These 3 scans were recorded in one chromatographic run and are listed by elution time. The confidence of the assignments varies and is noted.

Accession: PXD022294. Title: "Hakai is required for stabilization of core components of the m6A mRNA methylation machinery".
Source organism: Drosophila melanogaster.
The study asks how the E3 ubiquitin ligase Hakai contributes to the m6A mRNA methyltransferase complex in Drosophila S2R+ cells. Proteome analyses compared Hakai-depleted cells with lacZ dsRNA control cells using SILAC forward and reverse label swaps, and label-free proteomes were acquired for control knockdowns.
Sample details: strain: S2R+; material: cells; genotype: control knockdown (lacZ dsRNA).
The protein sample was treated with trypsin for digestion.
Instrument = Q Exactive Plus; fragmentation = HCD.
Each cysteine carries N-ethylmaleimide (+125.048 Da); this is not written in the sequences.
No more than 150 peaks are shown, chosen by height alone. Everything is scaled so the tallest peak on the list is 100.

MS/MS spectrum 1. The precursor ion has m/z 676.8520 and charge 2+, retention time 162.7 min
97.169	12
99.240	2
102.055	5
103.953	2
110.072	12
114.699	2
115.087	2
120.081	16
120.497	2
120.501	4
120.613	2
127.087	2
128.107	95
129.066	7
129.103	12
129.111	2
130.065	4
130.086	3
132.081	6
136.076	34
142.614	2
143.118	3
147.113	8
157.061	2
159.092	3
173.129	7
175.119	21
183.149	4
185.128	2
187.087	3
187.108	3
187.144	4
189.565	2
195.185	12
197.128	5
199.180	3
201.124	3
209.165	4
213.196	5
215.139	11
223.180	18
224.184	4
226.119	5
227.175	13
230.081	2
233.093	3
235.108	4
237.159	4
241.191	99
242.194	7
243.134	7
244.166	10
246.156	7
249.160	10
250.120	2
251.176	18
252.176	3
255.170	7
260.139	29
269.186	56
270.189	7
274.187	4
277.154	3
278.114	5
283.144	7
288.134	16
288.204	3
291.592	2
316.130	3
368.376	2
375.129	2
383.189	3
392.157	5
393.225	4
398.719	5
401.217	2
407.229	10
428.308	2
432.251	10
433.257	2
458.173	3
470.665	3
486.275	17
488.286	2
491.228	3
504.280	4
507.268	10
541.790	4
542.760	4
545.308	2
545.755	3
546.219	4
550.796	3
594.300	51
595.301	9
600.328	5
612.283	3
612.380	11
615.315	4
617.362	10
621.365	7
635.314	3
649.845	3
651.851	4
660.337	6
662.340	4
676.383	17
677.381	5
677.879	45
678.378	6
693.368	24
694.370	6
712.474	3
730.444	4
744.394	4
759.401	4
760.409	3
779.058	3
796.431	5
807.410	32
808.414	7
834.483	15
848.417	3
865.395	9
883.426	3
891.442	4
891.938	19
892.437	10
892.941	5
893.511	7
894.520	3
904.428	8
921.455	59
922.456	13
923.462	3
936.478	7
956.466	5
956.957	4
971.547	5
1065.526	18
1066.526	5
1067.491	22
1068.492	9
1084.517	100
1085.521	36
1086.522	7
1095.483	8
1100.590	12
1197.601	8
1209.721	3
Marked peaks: y1 = 175.119, y2 = 246.156, y3 = 393.225, y4 = 507.268, y5 = 594.300, y6 = 693.368, y7 = 807.410, y8 = 921.455, y9 = 1084.517, y9 2+ = 542.760, y10 = 1197.601, b2 = 269.186, b3 = 432.251, b5 = 660.337, b6 = 759.401, y8-NH3 = 904.428, y9-NH3 = 1067.491, b2-H2O = 251.176, a1 = 128.107, a2 = 241.191, internal VS = 187.108, internal LY-CO = 249.160, internal YN-CO = 250.120, internal LY = 277.154, internal YN = 278.114, internal YNN = 392.157, internal YNNV = 491.228, imm(F) = 120.081, imm(Y) = 136.076, a1 13C = 129.111, a2 13C = 242.194, b2 13C = 270.189, b3 13C = 433.257, y5 13C = 595.301, y6 13C = 694.370, b6 13C = 760.409, y7 13C = 808.414, y8 13C = 922.456, y8 13C2 = 923.462, y9-NH3 13C = 1068.492, y9 13C = 1085.521, y9 13C2 = 1086.522
ID: (+42.01)-LLYNNVSNFAR (favoured)
Observed mass: 1351.689 Da

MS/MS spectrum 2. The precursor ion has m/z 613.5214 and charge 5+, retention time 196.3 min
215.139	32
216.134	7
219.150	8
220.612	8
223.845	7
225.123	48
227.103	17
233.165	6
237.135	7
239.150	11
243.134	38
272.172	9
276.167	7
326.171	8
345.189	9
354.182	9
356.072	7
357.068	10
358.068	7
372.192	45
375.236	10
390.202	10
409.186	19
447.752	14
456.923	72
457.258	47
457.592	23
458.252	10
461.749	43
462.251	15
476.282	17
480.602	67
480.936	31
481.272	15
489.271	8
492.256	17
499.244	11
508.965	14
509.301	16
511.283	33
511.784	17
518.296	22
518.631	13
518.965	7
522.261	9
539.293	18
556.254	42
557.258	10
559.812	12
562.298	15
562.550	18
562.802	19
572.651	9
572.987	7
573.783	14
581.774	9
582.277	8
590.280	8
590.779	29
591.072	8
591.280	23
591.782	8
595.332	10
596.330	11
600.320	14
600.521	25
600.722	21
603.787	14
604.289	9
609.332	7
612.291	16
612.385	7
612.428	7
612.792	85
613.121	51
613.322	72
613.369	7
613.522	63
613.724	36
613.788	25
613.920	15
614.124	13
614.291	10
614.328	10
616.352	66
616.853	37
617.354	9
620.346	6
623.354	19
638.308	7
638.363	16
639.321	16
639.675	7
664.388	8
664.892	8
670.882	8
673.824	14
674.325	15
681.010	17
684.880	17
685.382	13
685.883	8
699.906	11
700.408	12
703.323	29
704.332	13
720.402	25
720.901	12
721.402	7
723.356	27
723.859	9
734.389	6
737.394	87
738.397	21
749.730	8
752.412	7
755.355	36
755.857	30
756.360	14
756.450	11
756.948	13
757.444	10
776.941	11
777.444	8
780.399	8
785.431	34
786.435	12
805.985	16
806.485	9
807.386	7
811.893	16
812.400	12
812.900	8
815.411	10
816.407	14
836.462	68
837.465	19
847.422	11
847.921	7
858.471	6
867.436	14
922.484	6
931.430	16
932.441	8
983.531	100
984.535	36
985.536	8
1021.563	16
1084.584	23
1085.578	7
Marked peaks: y3 = 409.186, y4 = 556.254, y5 = 703.323, y6 = 816.407, y7 = 931.430, y9 2+ = 573.783, y10 2+ = 638.308, y11 2+ = 673.824, y12 2+ = 755.355, y13 2+ = 811.893, y14 2+ = 847.422, y17 3+ = 681.010, b5 = 539.293, b6 = 638.363, b7 = 785.431, b8 = 922.484, b8 2+ = 461.749, b9 = 1021.563, b9 2+ = 511.283, b10 2+ = 559.812, b11 2+ = 616.352, b12 2+ = 684.880, b12 3+ = 456.923, b13 2+ = 720.402, b13 3+ = 480.602, b14 2+ = 776.941, b14 3+ = 518.296, b15 2+ = 858.471, b15 3+ = 572.651, b16 3+ = 596.330, y3-CH4SO = 345.189, y4-CH4SO = 492.256, y5-CH4SO = 639.321, y6-CH4SO = 752.412, y7-CH4SO = 867.436, y12-CH4SO 2+ = 723.356, b2-NH3 = 239.150, b6-H2O = 620.346, precursor-CH4SO 5+ = 600.320, precursor 5+ = 613.121, b12 3+ 13C = 457.258, b12 3+ 13C2 = 457.592, b8 2+ 13C = 462.251, b13 3+ 13C = 480.936, b13 3+ 13C2 = 481.272, b9 2+ 13C = 511.784, b14 3+ 13C = 518.631, b14 3+ 13C2 = 518.965, y4 13C = 557.258, b15 3+ 13C = 572.987, precursor-CH4SO 5+ 13C = 600.521, precursor-CH4SO 5+ 13C2 = 600.722, precursor 5+ 13C = 613.322, precursor 5+ 13C2 = 613.522, precursor 5+ 13C3 = 613.724, b11 2+ 13C = 616.853, b11 2+ 13C2 = 617.354, y11 2+ 13C = 674.325, b12 2+ 13C = 685.382, b12 2+ 13C2 = 685.883, y5 13C = 704.332, b13 2+ 13C = 720.901, b13 2+ 13C2 = 721.402, y12-CH4SO 2+ 13C = 723.859, y12 2+ 13C = 755.857, y12 2+ 13C2 = 756.360, b14 2+ 13C = 777.444, b7 13C = 786.435, y13 2+ 13C = 812.400, y13 2+ 13C2 = 812.900, y14 2+ 13C = 847.921, y7 13C = 932.441
ID: VRPGEVFHVPLHAIYAESKDLFFSM(+15.99)R via the M+2 peak (secure)
Observed mass: 3062.571 Da (M+2 peak); Residues the ladder does not order: V1-E5, S18-K19, S24-R26

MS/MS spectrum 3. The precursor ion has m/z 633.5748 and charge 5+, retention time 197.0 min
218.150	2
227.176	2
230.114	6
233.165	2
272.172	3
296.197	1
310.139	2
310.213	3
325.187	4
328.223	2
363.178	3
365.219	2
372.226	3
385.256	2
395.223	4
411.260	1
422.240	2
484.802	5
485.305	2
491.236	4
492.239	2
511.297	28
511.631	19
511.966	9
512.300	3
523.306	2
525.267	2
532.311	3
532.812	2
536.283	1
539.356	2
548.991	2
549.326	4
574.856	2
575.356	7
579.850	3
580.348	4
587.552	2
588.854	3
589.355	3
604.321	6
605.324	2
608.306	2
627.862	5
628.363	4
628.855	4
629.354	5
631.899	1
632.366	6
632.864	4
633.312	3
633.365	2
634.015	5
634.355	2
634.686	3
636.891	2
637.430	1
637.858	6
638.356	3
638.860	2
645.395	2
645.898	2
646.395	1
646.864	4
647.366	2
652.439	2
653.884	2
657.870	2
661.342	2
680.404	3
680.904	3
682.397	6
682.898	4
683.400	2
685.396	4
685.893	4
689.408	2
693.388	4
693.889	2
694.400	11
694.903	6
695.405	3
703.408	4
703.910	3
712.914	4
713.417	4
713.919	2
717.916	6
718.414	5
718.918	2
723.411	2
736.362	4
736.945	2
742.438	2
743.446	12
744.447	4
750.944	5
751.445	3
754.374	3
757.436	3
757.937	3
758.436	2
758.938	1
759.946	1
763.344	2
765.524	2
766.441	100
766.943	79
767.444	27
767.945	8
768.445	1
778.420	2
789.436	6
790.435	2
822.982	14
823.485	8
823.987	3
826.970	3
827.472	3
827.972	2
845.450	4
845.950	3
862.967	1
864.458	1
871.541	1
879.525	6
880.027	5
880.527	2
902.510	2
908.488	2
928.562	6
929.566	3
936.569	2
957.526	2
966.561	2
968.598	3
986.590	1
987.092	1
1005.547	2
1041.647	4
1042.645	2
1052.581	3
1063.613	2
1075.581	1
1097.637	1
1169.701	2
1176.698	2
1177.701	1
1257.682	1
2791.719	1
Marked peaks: y2 = 218.150, y3 = 365.219, y5 = 575.356, y7 = 743.446, y7 2+ = 372.226, y8 = 871.541, y9 = 928.562, y10 = 1041.647, y11 = 1169.701, y12 2+ = 653.884, y13 2+ = 682.397, y14 2+ = 717.916, y15 2+ = 766.441, y15 3+ = 511.297, y16 2+ = 822.982, y16 3+ = 548.991, y17 2+ = 879.525, y19 2+ = 986.590, y28 5+ = 587.552, b2 = 230.114, b7 = 754.374, b12 2+ = 646.864, b13 2+ = 703.408, b3-NH3 = 310.139, b4-H2O = 422.240, b5-H2O = 536.283, b6-NH3 = 608.306, b7-H2O = 736.362, b8-H2O = 864.458, b10-NH3 = 1075.581, b12-H2O 2+ = 637.858, b13-H2O 2+ = 694.400, b14-H2O 2+ = 750.944, internal LL = 227.176, internal PLV = 310.213, internal PLN = 325.187, internal TLL = 328.223, internal PAGH = 363.178, internal PLVT = 411.260, internal PAGHQ = 491.236, internal PLNAE = 525.267, internal PAGHQI = 604.321, internal PLVTLL = 637.430, internal PAGHQ 13C = 492.239, y15 3+ 13C = 511.631, y15 3+ 13C2 = 511.966, y15 3+ 13C3 = 512.300, y16 3+ 13C = 549.326, internal PAGHQI 13C = 605.324, b12-H2O 2+ 13C = 638.356, b12-H2O 2+ 13C2 = 638.860, b12 2+ 13C = 647.366, y13 2+ 13C = 682.898, y13 2+ 13C2 = 683.400, b13-H2O 2+ 13C = 694.903, b13-H2O 2+ 13C2 = 695.405, b13 2+ 13C = 703.910, y14 2+ 13C = 718.414, y14 2+ 13C2 = 718.918, y7 13C = 744.447, b14-H2O 2+ 13C = 751.445, y15 2+ 13C = 766.943, y15 2+ 13C2 = 767.444, y15 2+ 13C3 = 767.945, y16 2+ 13C = 823.485, y16 2+ 13C2 = 823.987, y17 2+ 13C = 880.027, y17 2+ 13C2 = 880.527, y9 13C = 929.566, y19 2+ 13C = 987.092, y10 13C = 1042.645
ID: QTPLNAEKPLVTLLLPAGHQIGKPAPLFAK via the M+1 peak (secure)
Observed mass: 3162.838 Da (M+1 peak); Residues the ladder does not order: Q1-T2, P3-E7, K8-V11, P24-A25, P26-L27, A29-K30